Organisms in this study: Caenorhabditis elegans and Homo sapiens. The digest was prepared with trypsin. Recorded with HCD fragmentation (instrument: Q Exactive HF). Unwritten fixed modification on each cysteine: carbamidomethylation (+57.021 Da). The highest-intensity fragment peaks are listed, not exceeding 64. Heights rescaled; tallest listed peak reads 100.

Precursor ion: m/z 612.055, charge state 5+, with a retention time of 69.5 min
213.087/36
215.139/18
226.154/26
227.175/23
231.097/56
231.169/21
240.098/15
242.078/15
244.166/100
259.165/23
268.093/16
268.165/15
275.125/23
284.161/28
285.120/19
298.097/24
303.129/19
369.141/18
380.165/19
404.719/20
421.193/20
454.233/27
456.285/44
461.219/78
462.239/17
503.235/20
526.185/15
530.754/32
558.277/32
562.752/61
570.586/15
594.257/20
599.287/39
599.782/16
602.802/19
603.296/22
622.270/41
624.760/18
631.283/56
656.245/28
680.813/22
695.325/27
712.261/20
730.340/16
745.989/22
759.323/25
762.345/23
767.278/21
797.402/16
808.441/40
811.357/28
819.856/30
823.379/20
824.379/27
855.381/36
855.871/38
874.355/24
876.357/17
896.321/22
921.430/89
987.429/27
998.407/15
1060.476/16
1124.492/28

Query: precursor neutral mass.
The neutral mass is 3055.239 Da, from (m/z − 1.00728) × 5.

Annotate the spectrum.
244.166 [y2] | 462.239 [y4] | 622.270 [y5] | 759.323 [y6] | 380.165 [y6^2] | 874.355 [y7] | 987.429 [y8] | 1124.492 [y9] | 562.752 [y9^2] | 631.283 [y10^2] | 421.193 [y10^3] | 680.813 [y11^2] | 762.345 [y12^2] | 819.856 [y13^2] | 855.381 [y14^2] | 570.586 [y14^3] | 303.129 [b3] | 767.278 [b13^2] | 226.154 [y2-18] | 695.325 [y6-64] | 530.754 [y9-64^2] | 811.357 [y13-17^2] | 823.379 [y14-64^2] | 285.120 [b3-18] | 503.235 [internal-HHLD]

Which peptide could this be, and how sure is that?
#1 SNTEETCHQEMADYVHHLDHCAM[Oxidation]PK	99%

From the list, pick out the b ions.
b3 and b13.